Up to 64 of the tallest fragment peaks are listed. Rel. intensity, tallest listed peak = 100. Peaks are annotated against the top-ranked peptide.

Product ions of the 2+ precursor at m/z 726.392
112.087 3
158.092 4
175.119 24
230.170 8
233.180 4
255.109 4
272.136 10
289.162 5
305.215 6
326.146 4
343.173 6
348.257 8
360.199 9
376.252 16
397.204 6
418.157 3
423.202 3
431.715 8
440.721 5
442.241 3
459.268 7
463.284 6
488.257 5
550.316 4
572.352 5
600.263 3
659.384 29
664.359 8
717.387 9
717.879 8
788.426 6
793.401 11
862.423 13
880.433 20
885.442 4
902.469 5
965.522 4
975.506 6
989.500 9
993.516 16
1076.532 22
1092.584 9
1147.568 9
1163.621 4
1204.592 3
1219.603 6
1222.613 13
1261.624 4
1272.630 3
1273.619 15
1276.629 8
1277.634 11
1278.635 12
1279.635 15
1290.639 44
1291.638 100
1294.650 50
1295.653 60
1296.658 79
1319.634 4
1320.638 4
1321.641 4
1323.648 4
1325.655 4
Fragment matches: 659.384 = y6+, 175.119 = y1+, 1076.532 = y10+, 880.433 = b6+, 376.252 = b1+, 993.516 = b7+, 862.423 = b6-H2O+, 793.401 = b5+, 272.136 = y2-NH3+, 989.500 = y9+, 360.199 = y3+, 1092.584 = b8+, 717.387 = precursor-H2O++, 664.359 = b4+, 717.879 = precursor-NH3++, 348.257 = a1+, 459.268 = y4+, 305.215 = whole tag, 343.173 = y3-NH3+, 463.284 = b2+, 975.506 = b7-H2O+, 788.426 = y7+, 902.469 = y8+, 572.352 = y5+, 289.162 = y2+, 158.092 = y1-NH3+, 550.316 = b3+, 965.522 = a7+, 885.442 = y8-NH3+, 1163.621 = b9+, 442.241 = y4-NH3+, 112.087 = imm R-NH3, 418.157 = internal SSNE
Ranking:
* [TMTpro]-ASSNESLVANR, 99%
Calculated mass: 1450.7701 Da; Protein: Lamina-associated polypeptide 2, isoforms beta/delta/epsilon/gamma (Tmpo, Q61029); Protein positions: 286-296; Protein's organism: Mus musculus; Precursor neutral mass: 1450.769 Da; Order not shown by the fragments: none

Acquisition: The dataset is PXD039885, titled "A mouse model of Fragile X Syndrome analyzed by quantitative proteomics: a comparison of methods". Biological source: Mus musculus. Sample conditions: material: cerebellum; tmt mix: wild type and Fmr1 knockout. Proteins were subjected to digestion with trypsin. Run on Orbitrap Eclipse, fragmented with HCD.